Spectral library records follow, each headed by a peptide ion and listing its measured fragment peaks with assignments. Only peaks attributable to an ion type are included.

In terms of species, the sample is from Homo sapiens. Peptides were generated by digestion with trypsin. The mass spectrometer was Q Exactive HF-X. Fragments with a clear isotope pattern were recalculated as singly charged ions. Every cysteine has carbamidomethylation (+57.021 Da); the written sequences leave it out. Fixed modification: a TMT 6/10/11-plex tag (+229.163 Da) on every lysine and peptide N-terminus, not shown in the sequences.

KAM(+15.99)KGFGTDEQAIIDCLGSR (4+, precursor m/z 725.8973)
101.071 23 <immonium Q>
102.055 10 <immonium E>
112.087 4 <immonium R-NH3>
120.081 38 <immonium F>
133.043 5 <immonium C(cam)>
158.093 7 <y(1)-NH3>
175.120 32 <y(1)>
230.171 60 <whole tag>
302.147 4 <y(3)-NH3>
319.173 11 <y(3)>
389.150 5 <internal IDC>
432.256 8 <y(4)>
559.435 6 <a(1)>
592.289 57 <y(5)>
707.317 55 <y(6)>
820.400 71 <y(7)>
933.484 28 <y(8)>
1004.523 23 <y(9)>
1132.585 4 <y(10)>
1460.924 5 <b(8)-CH4SO>
1575.952 100 <b(9)-CH4SO>
1639.949 51 <b(9)>
1704.996 57 <b(10)-CH4SO>
1740.999 4 <a(10)>
1768.995 36 <b(10)>
1833.055 95 <b(11)-CH4SO>
1869.057 35 <a(11)>
1880.037 4 <b(11)-NH3>
1897.051 82 <b(11)>
1904.090 51 <b(12)-CH4SO>
1940.093 4 <a(12)>
1968.090 38 <b(12)>
ID confidence: 99%

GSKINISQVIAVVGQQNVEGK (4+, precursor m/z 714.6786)
101.071 8 <immonium Q>
102.055 5 <immonium E>
171.113 2 <internal AV>
186.088 6 <internal GQ>
186.124 3 <internal NV-CO>
200.140 3 <internal IN-CO>
214.119 3 <internal NV>
228.135 3 <internal IN>
230.171 30 <whole tag>
243.110 4 <internal QN>
285.156 3 <internal VGQ>
376.277 15 <y(1)>
433.298 31 <y(2)>
544.331 5 <y(3)-H2O>
562.341 41 <y(3)>
661.411 10 <y(4)>
775.453 10 <y(5)>
844.567 2 <b(4)>
903.512 2 <y(6)>
958.614 15 <b(5)>
1043.702 2 <a(6)>
1071.696 12 <b(6)>
1140.717 9 <b(7)-H2O>
1158.728 15 <b(7)>
1258.794 10 <a(8)>
1268.777 13 <b(8)-H2O>
1286.787 76 <b(8)>
1357.861 9 <a(9)>
1385.856 100 <b(9)>
1470.943 3 <a(10)>
1498.941 51 <b(10)>
1569.980 69 <b(11)>
1669.047 15 <b(12)>
ID confidence: 99%

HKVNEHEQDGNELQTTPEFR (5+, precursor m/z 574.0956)
101.071 16 <immonium Q>
102.055 19 <immonium E>
110.072 19 <immonium H>
120.081 4 <immonium F>
158.093 6 <y(1)-NH3>
175.120 18 <y(1)>
199.108 6 <internal TP>
227.103 11 <internal PE>
230.171 34 <whole tag>
244.094 3 <internal NE>
305.162 7 <y(2)-NH3>
322.189 42 <y(2)>
374.172 3 <internal PEF>
451.232 6 <y(3)>
531.258 10 <y(4)-NH3>
548.285 75 <y(4)>
649.332 11 <y(5)>
724.490 7 <b(2)>
750.381 27 <y(6)>
823.558 4 <b(3)>
861.414 6 <y(7)-NH3>
878.440 11 <y(7)>
937.598 14 <b(4)>
1038.649 11 <a(5)>
1066.645 44 <b(5)>
1175.708 34 <a(6)>
1203.704 49 <b(6)>
1304.752 10 <a(7)>
1332.747 56 <b(7)>
1432.809 11 <a(8)>
1460.806 39 <b(8)>
1558.814 9 <b(9)-NH3>
1575.833 62 <b(9)>
1615.833 7 <b(10)-NH3>
1632.855 56 <b(10)>
1718.903 15 <a(11)>
1729.877 33 <b(11)-NH3>
1746.897 100 <b(11)>
1847.946 13 <a(12)>
1857.919 23 <b(12)-H2O>
1875.941 53 <b(12)>
ID confidence: 99%

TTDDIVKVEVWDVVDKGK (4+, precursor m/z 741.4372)
102.055 4 <immonium E>
159.092 14 <immonium W>
230.171 86 <whole tag>
303.224 3 <a(1)>
331.219 7 <b(1)>
376.277 17 <y(1)>
433.299 10 <y(2)>
547.294 12 <b(3)>
662.321 23 <b(4)>
685.448 2 <internal DIVK>
737.186 3 <parent-NH3^4>
775.406 8 <b(5)>
790.557 45 <y(3)>
874.474 7 <b(6)>
905.585 10 <y(4)>
1004.654 8 <y(5)>
1103.722 25 <y(6)>
1203.739 4 <a(7)>
1218.749 8 <y(7)>
1231.734 18 <b(7)>
1302.807 2 <a(8)>
1330.802 6 <b(8)>
1404.828 12 <y(8)>
1431.852 4 <a(9)>
1459.843 21 <b(9)>
1503.901 5 <y(9)>
1558.914 8 <b(10)>
1632.947 5 <y(10)>
1732.004 4 <y(11)>
1860.020 19 <b(12)>
1959.093 3 <b(13)>
2089.271 4 <y(12)>
2173.187 7 <b(15)>
2301.424 11 <y(14)>
2962.736 100 <parent>
ID confidence: 99%

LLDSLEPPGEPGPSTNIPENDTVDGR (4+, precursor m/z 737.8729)
102.055 22 <immonium E>
112.087 7 <immonium R-NH3>
155.082 16 <internal PG>
157.098 4 <internal PS-CO>
158.093 8 <y(1)-NH3>
159.077 3 <internal GE-CO>
167.082 7 <internal PS-H2O>
173.129 5 <internal SL-CO>
175.120 31 <y(1)>
183.114 4 <internal SL-H2O>
185.093 6 <internal PS>
187.072 3 <internal GE>
195.114 4 <internal PP>
198.088 6 <internal TN-H2O>
199.072 3 <internal DT-H2O>
199.108 15 <internal EP-CO>
201.124 5 <internal SL>
215.115 5 <y(2)-NH3>
216.099 7 <internal TN>
217.082 4 <internal DT>
227.104 18 <internal EP>
230.171 73 <whole tag>
232.141 71 <y(2)>
252.135 7 <internal PPG>
284.126 18 <internal PGE>
315.261 13 <a(1)>
339.168 5 <internal PGPS>
341.148 7 <internal PEN>
343.256 26 <b(1)>
347.168 7 <y(3)>
381.178 38 <internal EPPG>
400.184 7 <internal PSTN>
438.198 3 <internal PGEPG>
446.237 4 <y(4)>
456.174 8 <internal PEND>
456.340 13 <b(2)>
535.252 22 <internal PPGEPG>
547.285 30 <y(5)>
554.260 15 <internal PGPSTN>
571.368 55 <b(3)>
630.405 5 <a(4)>
640.389 12 <b(4)-H2O>
658.400 56 <b(4)>
662.312 7 <y(6)>
743.489 18 <a(5)>
753.474 6 <b(5)-H2O>
771.485 39 <b(5)>
776.357 22 <y(7)>
872.534 15 <a(6)>
900.528 75 <b(6)>
905.397 12 <y(8)>
1002.453 100 <y(9)>
ID confidence: 99%

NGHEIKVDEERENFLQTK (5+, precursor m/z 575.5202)
101.071 10 <immonium Q>
102.055 9 <immonium E>
110.072 32 <immonium H>
120.081 41 <immonium F>
230.171 51 <whole tag>
344.214 8 <b(1)>
373.241 3 <a(2)>
376.277 44 <y(1)>
401.236 24 <b(2)>
477.325 46 <y(2)>
510.300 62 <a(3)>
538.295 41 <b(3)>
587.374 8 <y(3)-H2O>
588.357 20 <y(3)-NH3>
605.384 21 <y(3)>
639.343 8 <a(4)>
667.338 38 <b(4)>
752.427 4 <a(5)>
780.423 4 <b(5)>
1137.681 21 <b(6)>
1236.750 5 <b(7)>
1351.778 18 <b(8)>
1480.820 6 <b(9)>
1522.810 6 <y(10)>
1609.860 7 <b(10)>
1637.838 3 <y(11)>
1736.904 4 <y(12)>
1748.939 3 <b(11)-NH3>
1765.962 3 <b(11)>
1867.013 4 <a(12)>
1895.009 7 <b(12)>
1981.057 23 <a(13)>
1992.029 8 <b(13)-NH3>
2009.052 87 <b(13)>
2077.138 4 <y(13)-NH3>
2094.169 11 <y(13)>
2128.125 100 <a(14)>
2156.121 23 <b(14)>
2207.254 9 <y(14)>
2241.210 13 <a(15)>
2269.207 6 <b(15)>
2319.274 3 <y(15)-NH3>
2336.294 6 <y(15)>
ID confidence: 99%